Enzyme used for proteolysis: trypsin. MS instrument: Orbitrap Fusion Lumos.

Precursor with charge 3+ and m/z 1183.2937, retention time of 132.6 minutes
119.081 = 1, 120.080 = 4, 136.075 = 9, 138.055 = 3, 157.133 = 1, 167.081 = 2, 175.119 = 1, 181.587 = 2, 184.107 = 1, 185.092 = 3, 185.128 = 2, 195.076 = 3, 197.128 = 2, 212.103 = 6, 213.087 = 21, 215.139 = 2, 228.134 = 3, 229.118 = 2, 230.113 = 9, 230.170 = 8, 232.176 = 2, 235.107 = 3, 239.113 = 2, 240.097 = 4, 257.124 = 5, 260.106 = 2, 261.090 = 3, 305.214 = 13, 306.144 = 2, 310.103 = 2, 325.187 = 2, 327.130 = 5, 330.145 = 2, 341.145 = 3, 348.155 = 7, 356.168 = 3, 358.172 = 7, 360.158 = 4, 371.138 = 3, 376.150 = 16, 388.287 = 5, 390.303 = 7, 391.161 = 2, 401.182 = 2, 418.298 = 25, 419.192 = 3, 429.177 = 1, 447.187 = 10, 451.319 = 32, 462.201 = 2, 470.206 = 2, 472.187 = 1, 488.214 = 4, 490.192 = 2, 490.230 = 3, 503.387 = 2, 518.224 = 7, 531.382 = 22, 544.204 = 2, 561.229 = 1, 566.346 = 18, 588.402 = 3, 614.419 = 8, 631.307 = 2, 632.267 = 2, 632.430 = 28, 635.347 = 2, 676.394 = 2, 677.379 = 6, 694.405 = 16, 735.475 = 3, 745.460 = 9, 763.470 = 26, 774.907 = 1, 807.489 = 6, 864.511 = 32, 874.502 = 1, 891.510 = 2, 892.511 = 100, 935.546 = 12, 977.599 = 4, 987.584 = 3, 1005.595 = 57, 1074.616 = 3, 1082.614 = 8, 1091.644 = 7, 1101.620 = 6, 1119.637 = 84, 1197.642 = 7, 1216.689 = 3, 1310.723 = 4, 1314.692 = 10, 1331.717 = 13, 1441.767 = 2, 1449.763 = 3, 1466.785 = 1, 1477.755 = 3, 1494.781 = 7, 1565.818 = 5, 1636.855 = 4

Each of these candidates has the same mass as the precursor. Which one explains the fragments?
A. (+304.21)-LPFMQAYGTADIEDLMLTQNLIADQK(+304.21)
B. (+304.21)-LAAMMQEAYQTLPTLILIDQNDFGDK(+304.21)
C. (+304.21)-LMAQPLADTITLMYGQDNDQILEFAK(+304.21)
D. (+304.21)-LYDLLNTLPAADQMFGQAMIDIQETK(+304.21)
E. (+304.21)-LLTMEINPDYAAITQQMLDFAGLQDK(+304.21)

Answer E: (+304.21)-LLTMEINPDYAAITQQMLDFAGLQDK(+304.21). Ion matches (b and y): 4 for A, 5 for B, 3 for C, 3 for D and 22 for E.

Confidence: very high
Annotated peaks:
ion	m/z
Imm-F	120.080
Imm-Y	136.075
int(AI-CO)	157.133
int(NP-CO)	184.107
int(PD-CO)	185.092
int(AI)	185.128
int(LT-H2O)	197.128
int(NP)	212.103
int(PD)	213.087
int(LT)	215.139
int(IN)	228.134
int(LD)	229.118
int(TQ)	230.113
int(YA)	235.107
int(QQ)	257.124
int(QM)	260.106
int(ME)	261.090
tag ion	305.214
int(YAA)	306.144
int(INP)	325.187
int(NPD)	327.130
int(TQQ)	358.172
int(MLD)	360.158
int(PDY)	376.150
a1+	390.303
int(DFAG)	391.161
b1+	418.298
int(PDYA)	447.187
y1+	451.319
int(MEIN)	488.214
int(NPDY)	490.192
a2+	503.387
int(PDYAA)	518.224
b2+	531.382
y2+	566.346
b3-H2O+	614.419
int(PDYAAI)	631.307
b3+	632.430
y3-H2O+	676.394
y3-NH3+	677.379
y3+	694.405
a4+	735.475
b4-H2O+	745.460
b4+	763.470
y4+	807.489
y5+	864.511
b5-H2O+	874.502
b5+	892.511
y6+	935.546
a6+	977.599
b6-H2O+	987.584
b6+	1005.595
y7+	1082.614
a7+	1091.644
b7-H2O+	1101.620
b7+	1119.637
y8+	1197.642
b8+	1216.689
y9+	1310.723
b9-NH3+	1314.692
b9+	1331.717
y10+	1441.767
a10+	1466.785
b10-NH3+	1477.755
b10+	1494.781
b11+	1565.818
b12+	1636.855